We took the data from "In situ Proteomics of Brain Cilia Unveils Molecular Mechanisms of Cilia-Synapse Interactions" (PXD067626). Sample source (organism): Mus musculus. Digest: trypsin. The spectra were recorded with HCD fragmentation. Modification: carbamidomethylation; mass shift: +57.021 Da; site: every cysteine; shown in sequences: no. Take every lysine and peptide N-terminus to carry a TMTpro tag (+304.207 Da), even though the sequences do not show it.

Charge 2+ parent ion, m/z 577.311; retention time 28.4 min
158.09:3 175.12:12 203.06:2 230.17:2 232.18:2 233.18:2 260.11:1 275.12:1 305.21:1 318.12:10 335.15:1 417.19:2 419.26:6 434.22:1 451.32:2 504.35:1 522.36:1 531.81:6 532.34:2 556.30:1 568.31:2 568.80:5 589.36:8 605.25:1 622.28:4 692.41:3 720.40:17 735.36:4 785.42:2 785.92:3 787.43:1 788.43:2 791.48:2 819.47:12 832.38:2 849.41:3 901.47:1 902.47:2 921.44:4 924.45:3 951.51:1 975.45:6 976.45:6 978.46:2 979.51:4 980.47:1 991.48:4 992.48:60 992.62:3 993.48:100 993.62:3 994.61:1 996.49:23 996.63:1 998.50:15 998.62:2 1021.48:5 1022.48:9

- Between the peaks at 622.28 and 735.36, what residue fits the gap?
  Gap of 113.08 observed, consistent with residue mass 113.08 for leucine or isoleucine (L/I).

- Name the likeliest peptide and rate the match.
  NLGMVCR
Match confidence: confident
Also possible: nothing close

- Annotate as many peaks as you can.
  158.09: y1-NH3; 175.12: y1; 305.21: intact tag; 318.12: y2-NH3; 335.15: y2; 417.19: y3-NH3; 419.26: b1; 434.22: y3; 504.35: a2; 532.34: b2; 568.31: parent-H2O^2; 568.80: parent-NH3^2; 589.36: b3; 605.25: y5-NH3; 622.28: y5; 692.41: a4; 720.40: b4; 735.36: y6; 791.48: a5; 819.47: b5; 951.51: a6; 979.51: b6

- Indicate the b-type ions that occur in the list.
  b1, b2, b3, b4, b5 and b6.

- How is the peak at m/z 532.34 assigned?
  You are looking at b2 at m/z 532.34, which corresponds to the first 2 residues (NL), charge 1+.

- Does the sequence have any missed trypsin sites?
  There are none.

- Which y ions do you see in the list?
  y1, y2, y3, y5 and y6.